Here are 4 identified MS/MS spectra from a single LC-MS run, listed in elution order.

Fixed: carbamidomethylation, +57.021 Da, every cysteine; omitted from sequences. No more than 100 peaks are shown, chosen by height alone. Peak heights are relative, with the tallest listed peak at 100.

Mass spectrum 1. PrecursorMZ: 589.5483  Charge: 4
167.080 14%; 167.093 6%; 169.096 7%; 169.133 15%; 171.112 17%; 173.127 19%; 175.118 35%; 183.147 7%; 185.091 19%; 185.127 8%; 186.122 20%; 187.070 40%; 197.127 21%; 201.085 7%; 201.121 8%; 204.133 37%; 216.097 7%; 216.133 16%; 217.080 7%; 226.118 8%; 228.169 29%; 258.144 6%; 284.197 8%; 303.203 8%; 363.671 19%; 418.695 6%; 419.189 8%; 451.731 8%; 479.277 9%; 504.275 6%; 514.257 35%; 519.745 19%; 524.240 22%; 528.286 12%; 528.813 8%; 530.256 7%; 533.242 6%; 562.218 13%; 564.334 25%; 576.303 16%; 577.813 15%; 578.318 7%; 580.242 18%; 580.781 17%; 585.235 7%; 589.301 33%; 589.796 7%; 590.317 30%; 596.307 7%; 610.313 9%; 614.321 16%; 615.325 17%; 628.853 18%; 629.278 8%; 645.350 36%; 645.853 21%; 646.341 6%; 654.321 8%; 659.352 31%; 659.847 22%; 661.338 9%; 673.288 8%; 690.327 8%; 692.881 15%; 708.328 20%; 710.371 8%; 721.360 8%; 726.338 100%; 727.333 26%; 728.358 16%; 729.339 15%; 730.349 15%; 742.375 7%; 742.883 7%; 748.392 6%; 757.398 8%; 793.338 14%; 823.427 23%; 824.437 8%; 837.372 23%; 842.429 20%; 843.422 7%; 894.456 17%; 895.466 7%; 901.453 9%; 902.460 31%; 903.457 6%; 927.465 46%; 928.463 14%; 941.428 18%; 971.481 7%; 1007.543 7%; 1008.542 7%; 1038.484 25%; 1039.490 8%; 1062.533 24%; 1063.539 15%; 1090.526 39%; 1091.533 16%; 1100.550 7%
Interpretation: VKYDGIRPAPGYPSQPDHTEK
Estimated confidence: 0.90
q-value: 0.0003 | Species: Phaeodactylum tricornutum
Assignments: 514.257 (y4) | 629.278 (y5) | 726.338 (y6) | 363.671 (y6²⁺) | 941.428 (y8) | 1038.484 (y9) | 519.745 (y9²⁺) | 228.169 (b2) | 577.813 (b11²⁺) | 659.352 (b12²⁺) | 576.303 (b16³⁺) | 258.144 (y2-H2O) | 708.328 (y6-H2O) | 837.372 (y7-NH3) | 418.695 (y7-H2O²⁺) | 419.189 (y7-NH3²⁺) | 742.375 (b14-H2O²⁺) | 226.118 (APG internal) | 578.318 (b11²⁺ M+1) | 742.883 (b14-H2O²⁺ M+1) | 1039.490 (y9 M+1)

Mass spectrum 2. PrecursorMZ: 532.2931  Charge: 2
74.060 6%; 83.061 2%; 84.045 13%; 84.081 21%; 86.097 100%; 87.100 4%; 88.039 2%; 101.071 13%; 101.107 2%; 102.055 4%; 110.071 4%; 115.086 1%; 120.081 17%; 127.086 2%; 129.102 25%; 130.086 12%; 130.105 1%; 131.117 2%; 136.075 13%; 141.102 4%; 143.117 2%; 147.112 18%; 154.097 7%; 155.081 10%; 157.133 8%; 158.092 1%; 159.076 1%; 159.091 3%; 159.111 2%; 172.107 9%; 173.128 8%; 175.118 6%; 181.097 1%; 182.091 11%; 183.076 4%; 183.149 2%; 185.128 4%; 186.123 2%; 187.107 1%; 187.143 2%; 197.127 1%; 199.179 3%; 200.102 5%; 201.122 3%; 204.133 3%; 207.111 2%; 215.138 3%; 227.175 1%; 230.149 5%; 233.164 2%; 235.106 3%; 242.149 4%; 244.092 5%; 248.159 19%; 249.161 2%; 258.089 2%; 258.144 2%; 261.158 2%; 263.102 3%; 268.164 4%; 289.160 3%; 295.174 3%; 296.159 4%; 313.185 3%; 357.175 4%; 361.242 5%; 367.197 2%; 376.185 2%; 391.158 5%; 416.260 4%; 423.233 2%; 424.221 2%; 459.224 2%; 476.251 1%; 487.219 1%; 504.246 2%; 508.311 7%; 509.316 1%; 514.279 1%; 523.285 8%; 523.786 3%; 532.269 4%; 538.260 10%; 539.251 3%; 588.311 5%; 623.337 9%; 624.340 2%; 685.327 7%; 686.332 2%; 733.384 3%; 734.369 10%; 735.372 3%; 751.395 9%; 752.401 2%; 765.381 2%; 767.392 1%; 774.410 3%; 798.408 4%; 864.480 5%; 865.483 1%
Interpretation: QAIQDFLTK
Estimated confidence: 0.99
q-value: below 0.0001 | Species: Phaeodactylum tricornutum
Assignments: 147.112 (y1) | 248.159 (y2) | 361.242 (y3) | 508.311 (y4) | 623.337 (y5) | 751.395 (y6) | 864.480 (y7) | 200.102 (b2) | 313.185 (b3) | 129.102 (y1-H2O) | 130.086 (y1-NH3) | 230.149 (y2-H2O) | 733.384 (y6-H2O) | 734.369 (y6-NH3) | 367.197 (y6-H2O²⁺) | 182.091 (b2-H2O) | 183.076 (b2-NH3) | 295.174 (b3-H2O) | 296.159 (b3-NH3) | 423.233 (b4-H2O) | 424.221 (b4-NH3) | 538.260 (b5-H2O) | 685.327 (b6-H2O) | 798.408 (b7-H2O) | 101.071 (a1) | 172.107 (a2) | 523.285 (prec-H2O²⁺) | 157.133 (AI-CO internal) | 185.128 (AI internal) | 187.143 (LT-CO internal) | 197.127 (LT-H2O internal) | 215.138 (LT internal) | 233.164 (FL-CO internal) | 235.106 (DF-CO internal) | 242.149 (IQ internal) | 244.092 (QD internal) | 261.158 (FL internal) | 263.102 (DF internal) | 357.175 (IQD internal) | 376.185 (DFL internal) | 391.158 (QDF internal) | 504.246 (IQDF internal) | 74.060 (imm. T) | 84.045 (imm. Q-NH3) | 84.081 (imm. K-NH3) | 86.097 (imm. L/I) | 88.039 (imm. D) | 101.107 (imm. K) | 120.081 (imm. F) | 87.100 (imm. L/I M+1) | 130.105 (y1-H2O M+1) | 249.161 (y2 M+1) | 509.316 (y4 M+1) | 523.786 (prec-H2O²⁺ M+1) | 624.340 (y5 M+1) | 686.332 (b6-H2O M+1) | 735.372 (y6-NH3 M+1) | 752.401 (y6 M+1) | 865.483 (y7 M+1)

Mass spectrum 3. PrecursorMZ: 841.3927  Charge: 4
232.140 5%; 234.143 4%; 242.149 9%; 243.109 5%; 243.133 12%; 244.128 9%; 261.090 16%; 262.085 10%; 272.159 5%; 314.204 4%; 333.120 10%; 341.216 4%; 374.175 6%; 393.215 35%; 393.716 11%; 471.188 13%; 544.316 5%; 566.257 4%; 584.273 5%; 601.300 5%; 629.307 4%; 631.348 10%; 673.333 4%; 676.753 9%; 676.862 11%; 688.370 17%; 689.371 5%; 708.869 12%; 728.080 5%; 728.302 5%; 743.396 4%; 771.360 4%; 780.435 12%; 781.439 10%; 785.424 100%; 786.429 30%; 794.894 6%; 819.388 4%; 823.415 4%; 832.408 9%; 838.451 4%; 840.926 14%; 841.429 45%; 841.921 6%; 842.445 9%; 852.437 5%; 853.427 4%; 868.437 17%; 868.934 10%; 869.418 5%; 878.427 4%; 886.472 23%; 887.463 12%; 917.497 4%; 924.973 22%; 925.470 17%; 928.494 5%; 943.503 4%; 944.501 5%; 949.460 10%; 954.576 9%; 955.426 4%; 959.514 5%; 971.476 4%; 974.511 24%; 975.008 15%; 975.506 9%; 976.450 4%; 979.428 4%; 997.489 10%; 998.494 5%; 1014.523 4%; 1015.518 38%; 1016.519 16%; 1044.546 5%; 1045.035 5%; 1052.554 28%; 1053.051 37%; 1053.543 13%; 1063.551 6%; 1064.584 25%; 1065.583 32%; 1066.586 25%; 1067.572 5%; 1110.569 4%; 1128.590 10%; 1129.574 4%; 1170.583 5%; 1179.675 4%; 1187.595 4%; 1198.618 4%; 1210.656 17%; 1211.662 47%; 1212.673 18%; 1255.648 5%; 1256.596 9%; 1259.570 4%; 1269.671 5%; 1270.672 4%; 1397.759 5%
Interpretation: QVMELYTEDGM(ox)DRPFFCVIETPGSGNVVR
Estimated confidence: 0.90
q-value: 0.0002 | Species: Phaeodactylum tricornutum
Assignments: 544.316 (y5) | 631.348 (y6) | 688.370 (y7) | 785.424 (y8) | 393.215 (y8²⁺) | 886.472 (y9) | 1015.518 (y10) | 1128.590 (y11) | 601.300 (b5) | 997.489 (y10-H2O) | 1110.569 (y11-H2O) | 1210.656 (y12-NH3) | 832.408 (y15-H2O²⁺) | 471.188 (b4-NH3) | 584.273 (b5-NH3) | 976.450 (b8-H2O) | 979.428 (b16-H2O²⁺) | 374.175 (MEL internal) | 393.716 (y8²⁺ M+1) | 689.371 (y7 M+1) | 786.429 (y8 M+1) | 998.494 (y10-H2O M+1) | 1016.519 (y10 M+1)

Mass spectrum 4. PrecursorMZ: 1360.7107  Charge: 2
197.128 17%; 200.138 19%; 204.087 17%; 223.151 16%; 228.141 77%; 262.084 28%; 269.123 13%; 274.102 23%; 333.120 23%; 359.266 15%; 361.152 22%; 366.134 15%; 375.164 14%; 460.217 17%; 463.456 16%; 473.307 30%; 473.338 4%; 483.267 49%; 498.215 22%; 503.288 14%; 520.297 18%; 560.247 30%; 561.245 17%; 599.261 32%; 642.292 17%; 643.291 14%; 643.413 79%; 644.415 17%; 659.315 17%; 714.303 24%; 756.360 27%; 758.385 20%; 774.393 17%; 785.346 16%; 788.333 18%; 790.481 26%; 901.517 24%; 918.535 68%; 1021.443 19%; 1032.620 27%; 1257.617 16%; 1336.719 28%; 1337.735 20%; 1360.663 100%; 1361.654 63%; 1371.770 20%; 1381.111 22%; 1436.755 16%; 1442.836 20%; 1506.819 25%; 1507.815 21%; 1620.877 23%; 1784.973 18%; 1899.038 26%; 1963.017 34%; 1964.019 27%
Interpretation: NIANM(ox)VVNNDLAVM(ox)SAIQFGINVLK
Estimated confidence: 0.90
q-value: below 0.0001
Assignments: 359.266 (y3) | 473.307 (y4) | 643.413 (y6) | 790.481 (y7) | 918.535 (y8) | 1336.719 (y12) | 1506.819 (y14) | 1963.017 (y18) | 560.247 (b5) | 659.315 (b6) | 758.385 (b7) | 901.517 (y8-NH3) | 1442.836 (y14-CH4SO) | 1784.973 (y17-CH4SO) | 642.292 (b6-NH3) | 200.138 (a2) | 333.120 (ANM(ox) internal) | 361.152 (NM(ox)V internal) | 460.217 (NM(ox)VV internal) | 561.245 (b5 M+1) | 643.291 (b6-NH3 M+1) | 644.415 (y6 M+1) | 1507.815 (y14 M+1) | 1964.019 (y18 M+1)

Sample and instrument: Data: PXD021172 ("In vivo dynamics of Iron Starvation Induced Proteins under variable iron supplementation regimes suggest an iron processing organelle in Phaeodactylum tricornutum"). Biological source: Phaeodactylum tricornutum. Experimental condition: material: cells. The digest was prepared with trypsin. MS used: Q Exactive Plus.